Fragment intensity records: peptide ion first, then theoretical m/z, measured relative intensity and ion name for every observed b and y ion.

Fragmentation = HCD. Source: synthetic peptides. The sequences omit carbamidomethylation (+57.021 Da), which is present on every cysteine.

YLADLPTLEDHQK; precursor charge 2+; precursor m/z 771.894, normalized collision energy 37
(147.113,4%) <y1>
(275.171,14%) <y2>
(277.155,100%) <b2>
(348.192,13%) <b3>
(412.230,64%) <y3>
(435.719,1%) <y7(2+)>
(463.219,35%) <b4>
(484.246,14%) <y8(2+)>
(527.257,26%) <y4>
(540.788,2%) <y9(2+)>
(576.303,2%) <b5>
(633.820,1%) <y11(2+)>
(656.300,17%) <y5>
(769.384,18%) <y6>
(870.432,15%) <y7>
(967.484,85%) <y8>
(1080.568,15%) <y9>
(1195.595,8%) <y10>
(1266.632,16%) <y11>
(1379.717,1%) <y12>

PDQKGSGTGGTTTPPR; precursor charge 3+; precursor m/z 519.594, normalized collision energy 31
(175.119,7%) <y1>
(185.116,16%) <y3(2+)>
(213.087,14%) <b2>
(272.172,7%) <y2>
(341.146,13%) <b3>
(369.224,100%) <y3>
(443.207,6%) <b10(2+)>
(469.241,10%) <b4>
(470.272,60%) <y4>
(571.320,60%) <y5>
(672.367,16%) <y6>
(672.847,8%) <y14(2+)>
(729.389,13%) <y7>
(730.360,33%) <y15(2+)>
(771.363,6%) <b8>
(786.410,21%) <y8>
(885.406,10%) <b10>
(986.454,9%) <b11>

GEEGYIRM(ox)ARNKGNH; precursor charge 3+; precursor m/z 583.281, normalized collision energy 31
(156.077,95%) <y1>
(187.071,29%) <b2>
(270.120,3%) <y2>
(316.114,3%) <b3>
(327.141,3%) <y3>
(373.135,2%) <b4>
(550.281,21%) <y9(2+)>
(569.279,5%) <y5>
(590.282,6%) <b10(2+)>
(688.354,3%) <y11(2+)>
(711.351,7%) <b12(2+)>
(716.865,19%) <y12(2+)>
(739.862,6%) <b13(2+)>
(781.386,22%) <y13(2+)>
(796.884,100%) <b14(2+)>

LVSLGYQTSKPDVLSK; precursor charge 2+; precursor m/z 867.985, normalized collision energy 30
(147.113,36%) <y1>
(213.160,35%) <b2>
(234.145,44%) <y2>
(300.192,44%) <b3>
(347.229,25%) <y3>
(446.297,26%) <y4>
(633.340,16%) <y11(2+)>
(658.377,66%) <y6>
(661.851,37%) <y12(2+)>
(718.393,48%) <y13(2+)>
(761.909,100%) <y14(2+)>
(873.504,31%) <y8>
(974.552,42%) <y9>
(1102.610,28%) <y10>
(1265.674,24%) <y11>
(1289.674,21%) <b12>
(1322.695,47%) <y12>
(1522.811,22%) <y14>

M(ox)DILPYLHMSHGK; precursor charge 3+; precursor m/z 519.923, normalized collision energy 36
(147.113,12%) <y1>
(204.134,33%) <y2>
(263.070,40%) <b2>
(341.193,26%) <y3>
(348.666,32%) <y6(2+)>
(376.154,38%) <b3>
(405.208,16%) <y7(2+)>
(428.225,36%) <y4>
(486.740,19%) <y8(2+)>
(489.238,4%) <b4>
(535.266,100%) <y9(2+)>
(559.266,52%) <y5>
(586.291,2%) <b5>
(591.808,17%) <y10(2+)>
(696.325,69%) <y6>
(809.409,42%) <y7>
(972.472,26%) <y8>
(1069.525,34%) <y9>

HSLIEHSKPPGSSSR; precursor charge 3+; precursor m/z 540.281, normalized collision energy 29
(175.119,3%) <y1>
(225.098,21%) <b2>
(295.648,10%) <y6(2+)>
(344.175,83%) <y7(2+)>
(359.188,9%) <b6(2+)>
(402.704,9%) <b7(2+)>
(408.222,4%) <y8(2+)>
(466.751,34%) <b8(2+)>
(493.237,4%) <y5>
(515.277,3%) <b9(2+)>
(520.268,10%) <y10(2+)>
(580.309,17%) <b5>
(590.289,32%) <y6>
(641.331,8%) <y12(2+)>
(687.342,100%) <y7>
(697.873,12%) <y13(2+)>
(717.368,11%) <b6>
(741.389,23%) <y14(2+)>
(804.400,11%) <b7>
(815.437,4%) <y8>
(932.495,14%) <b8>

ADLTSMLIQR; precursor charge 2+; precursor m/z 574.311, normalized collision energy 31
(175.119,15%) <y1>
(187.071,12%) <b2>
(300.155,13%) <b3>
(303.178,14%) <y2>
(401.203,9%) <b4>
(416.262,23%) <y3>
(529.346,30%) <y4>
(619.276,2%) <b6>
(660.386,34%) <y5>
(732.360,2%) <b7>
(747.418,100%) <y6>
(848.466,81%) <y7>
(961.550,15%) <y8>
(1076.577,3%) <y9>

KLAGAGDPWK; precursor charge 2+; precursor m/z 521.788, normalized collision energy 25
(147.113,9%) <y1>
(242.186,9%) <b2>
(313.223,4%) <b3>
(333.192,4%) <y2>
(370.245,1%) <b4>
(430.245,100%) <y3>
(441.282,3%) <b5>
(448.735,1%) <b9(2+)>
(457.740,1%) <y9(2+)>
(498.303,1%) <b6>
(545.272,1%) <y4>
(602.293,4%) <y5>
(613.330,92%) <b7>
(673.330,2%) <y6>
(710.383,2%) <b8>
(730.352,14%) <y7>
(801.389,56%) <y8>
(896.462,12%) <b9>
(914.473,38%) <y9>

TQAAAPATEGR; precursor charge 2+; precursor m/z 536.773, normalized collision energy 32
(175.119,4%) <y1>
(230.114,100%) <b2>
(232.140,12%) <y2>
(301.151,41%) <b3>
(315.664,5%) <y6(2+)>
(361.183,3%) <y3>
(372.188,14%) <b4>
(443.225,5%) <b5>
(462.231,4%) <y4>
(533.268,3%) <y5>
(630.321,77%) <y6>
(701.358,24%) <y7>
(772.395,27%) <y8>
(843.432,46%) <y9>

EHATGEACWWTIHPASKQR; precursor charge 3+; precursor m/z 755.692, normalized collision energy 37
(175.119,28%) <y1>
(267.109,58%) <b2>
(338.146,17%) <b3>
(343.701,7%) <y6(2+)>
(686.394,100%) <y6>
(823.453,37%) <y7>
(936.537,13%) <y8>
(1037.585,28%) <y9>
(1223.664,24%) <y10>
(1409.744,8%) <y11>

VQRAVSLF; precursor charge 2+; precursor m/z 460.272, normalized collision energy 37
(166.086,96%) <y1>
(228.134,7%) <b2>
(277.674,2%) <b5(2+)>
(279.170,12%) <y2>
(321.190,3%) <b6(2+)>
(384.235,21%) <b3>
(455.272,22%) <b4>
(554.341,27%) <b5>
(641.373,100%) <b6>
(692.409,13%) <y6>
(754.457,25%) <b7>
(820.468,10%) <y7>

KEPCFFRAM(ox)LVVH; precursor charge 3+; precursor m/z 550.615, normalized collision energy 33
(156.077,100%) <y1>
(255.145,21%) <y2>
(258.145,6%) <b2>
(354.214,2%) <y3>
(421.239,1%) <y7(2+)>
(467.298,1%) <y4>
(494.773,1%) <y8(2+)>
(515.228,1%) <b4>
(518.755,1%) <b8(2+)>
(568.308,3%) <y9(2+)>
(592.273,1%) <b9(2+)>
(614.333,1%) <y5>
(648.323,3%) <y10(2+)>
(648.815,3%) <b10(2+)>
(662.297,1%) <b5>
(696.849,12%) <y11(2+)>
(698.349,1%) <b11(2+)>
(747.883,1%) <b12(2+)>
(761.371,1%) <y12(2+)>
(988.540,1%) <y8>
(1135.608,1%) <y9>

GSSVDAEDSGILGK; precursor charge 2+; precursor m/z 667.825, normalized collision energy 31
(145.061,4%) <b2>
(147.113,3%) <y1>
(204.134,23%) <y2>
(232.093,5%) <b3>
(317.218,29%) <y3>
(331.161,2%) <b4>
(430.302,4%) <y4>
(446.188,2%) <b5>
(487.324,6%) <y5>
(517.225,1%) <b6>
(552.283,1%) <y11(2+)>
(574.356,17%) <y6>
(689.383,23%) <y7>
(818.425,31%) <y8>
(889.463,39%) <y9>
(905.348,1%) <b10>
(1004.490,100%) <y10>
(1018.432,1%) <b11>
(1103.558,13%) <y11>
(1131.516,1%) <b12>
(1190.590,4%) <y12>